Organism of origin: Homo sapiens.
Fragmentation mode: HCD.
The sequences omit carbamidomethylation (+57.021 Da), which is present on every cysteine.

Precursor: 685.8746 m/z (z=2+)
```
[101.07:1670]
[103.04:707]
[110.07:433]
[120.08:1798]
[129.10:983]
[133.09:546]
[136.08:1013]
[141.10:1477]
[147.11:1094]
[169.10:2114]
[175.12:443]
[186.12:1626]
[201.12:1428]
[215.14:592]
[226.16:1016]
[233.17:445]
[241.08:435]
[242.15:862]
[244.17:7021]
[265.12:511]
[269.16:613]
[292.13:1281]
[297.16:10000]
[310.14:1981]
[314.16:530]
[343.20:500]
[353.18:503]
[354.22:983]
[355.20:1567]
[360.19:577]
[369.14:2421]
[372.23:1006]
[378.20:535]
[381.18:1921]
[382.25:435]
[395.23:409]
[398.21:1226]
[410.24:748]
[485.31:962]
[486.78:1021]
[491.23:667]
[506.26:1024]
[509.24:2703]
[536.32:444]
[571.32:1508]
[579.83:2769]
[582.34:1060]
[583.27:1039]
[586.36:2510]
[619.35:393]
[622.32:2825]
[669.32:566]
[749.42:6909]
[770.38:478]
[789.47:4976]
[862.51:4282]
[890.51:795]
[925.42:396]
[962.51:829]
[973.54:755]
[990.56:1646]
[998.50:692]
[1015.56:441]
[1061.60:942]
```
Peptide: (-17.03)-QTPAQLYTLQPK
Conf.: very strong
Modified residues: cyclisation to pyroglutamate on the N-terminus | Calculated mass: 1369.7242 Da | Share of listed intensity explained: 75% | Backbone bonds with an ion: 10 of 11 | Species: Homo sapiens | Precursor neutral mass: 1369.735 Da | Residues the ladder does not order: Q1-T2
Annotation:
```
[101.07:1670] [imm Q]
[103.04:707] [unassigned]
[110.07:433] [unassigned]
[120.08:1798] [unassigned]
[129.10:983] [y1-18]
[133.09:546] [unassigned]
[136.08:1013] [imm Y]
[141.10:1477] [int. PA-28]
[147.11:1094] [y1]
[169.10:2114] [int. PA]
[175.12:443] [unassigned]
[186.12:1626] [unassigned]
[201.12:1428] [unassigned]
[215.14:592] [int. TL]
[226.16:1016] [y2-18]
[233.17:445] [unassigned]
[241.08:435] [unassigned]
[242.15:862] [int. QL]
[244.17:7021] [y2]
[265.12:511] [int. YT]
[269.16:613] [unassigned]
[292.13:1281] [b3-18]
[297.16:10000] [int. PAQ]
[310.14:1981] [b3]
[314.16:530] [unassigned]
[343.20:500] [int. TLQ]
[353.18:503] [a4]
[354.22:983] [y3-18]
[355.20:1567] [y3-17]
[360.19:577] [int. LYT-18]
[369.14:2421] [unassigned]
[372.23:1006] [y3]
[378.20:535] [int. LYT]
[381.18:1921] [b4]
[382.25:435] [unassigned]
[395.23:409] [unassigned]
[398.21:1226] [int. TPAQ]
[410.24:748] [int. PAQL]
[485.31:962] [y4]
[486.78:1021] [y8-18^2+]
[491.23:667] [b5-18]
[506.26:1024] [int. QLYT]
[509.24:2703] [b5]
[536.32:444] [unassigned]
[571.32:1508] [y10-17^2+]
[579.83:2769] [y10^2+]
[582.34:1060] [unassigned]
[583.27:1039] [unassigned]
[586.36:2510] [y5]
[619.35:393] [unassigned]
[622.32:2825] [b6]
[669.32:566] [unassigned]
[749.42:6909] [y6]
[770.38:478] [unassigned]
[789.47:4976] [unassigned]
[862.51:4282] [y7]
[890.51:795] [unassigned]
[925.42:396] [unassigned]
[962.51:829] [unassigned]
[973.54:755] [y8-17]
[990.56:1646] [y8]
[998.50:692] [unassigned]
[1015.56:441] [unassigned]
[1061.60:942] [y9]
```